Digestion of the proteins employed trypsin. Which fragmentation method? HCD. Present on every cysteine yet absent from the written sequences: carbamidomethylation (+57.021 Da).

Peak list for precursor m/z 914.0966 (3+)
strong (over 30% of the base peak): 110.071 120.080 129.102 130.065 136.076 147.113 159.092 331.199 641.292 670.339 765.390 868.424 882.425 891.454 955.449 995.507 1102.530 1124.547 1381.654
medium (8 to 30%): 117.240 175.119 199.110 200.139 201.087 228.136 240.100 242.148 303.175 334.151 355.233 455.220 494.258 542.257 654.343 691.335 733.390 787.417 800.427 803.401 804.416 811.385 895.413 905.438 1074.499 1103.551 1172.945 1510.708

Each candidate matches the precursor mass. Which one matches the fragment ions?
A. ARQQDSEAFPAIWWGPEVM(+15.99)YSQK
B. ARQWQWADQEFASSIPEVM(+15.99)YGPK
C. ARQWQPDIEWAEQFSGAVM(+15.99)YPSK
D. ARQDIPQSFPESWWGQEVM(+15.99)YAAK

The answer is ARQWQPDIEWAEQFSGAVM(+15.99)YPSK, option C. Totals of matched b and y ions: 1 for A, 2 for B, 14 for C and 2 for D.

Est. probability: 99%
Ion assignments: immonium F at 120.08 | y1-H2O at 129.10 | immonium Y at 136.08 | y1 at 147.11 | immonium W at 159.09 | int(AE) at 201.09 | int(GAV) at 228.14 | y3 at 331.20 | y4 at 494.26 | y5 at 641.29 | b5 at 670.34 | b11 2+ at 691.34 | b13-NH3 2+ at 811.39 | y8 at 868.42 | b7 at 882.43 | y9-CH4SO at 891.45 | y9 at 955.45 | b8 at 995.51 | y10 at 1102.53 | b9 at 1124.55 | b11 at 1381.65 | b12 at 1510.71